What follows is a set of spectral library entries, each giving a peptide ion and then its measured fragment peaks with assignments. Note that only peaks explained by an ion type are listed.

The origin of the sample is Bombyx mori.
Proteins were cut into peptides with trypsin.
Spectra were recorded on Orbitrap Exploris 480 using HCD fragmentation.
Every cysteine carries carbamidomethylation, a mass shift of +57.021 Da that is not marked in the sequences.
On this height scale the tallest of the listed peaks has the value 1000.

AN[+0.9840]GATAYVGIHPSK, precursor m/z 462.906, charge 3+
145.061;174(int N[+0.9840]G-CO)  145.097;441(int AT-CO)  147.113;1000(y1+)  155.082;209(int AT-H2O)  173.056;429(int N[+0.9840]G)
173.092;352(int AT)  185.093;179(int PS)  187.072;328(b2+)  226.119;283(y4-NH3++)  234.146;261(y2+)
244.094;323(b3+)  308.173;377(int GIH)  331.198;844(y3+)  398.166;200(b5-H2O+)  407.244;218(int VGIH)
450.248;260(y4-H2O+)  468.257;275(y4+)  638.363;957(y6+)  737.432;626(y7+)  900.497;473(y8+)
971.535;228(y9+)
Match confidence: confident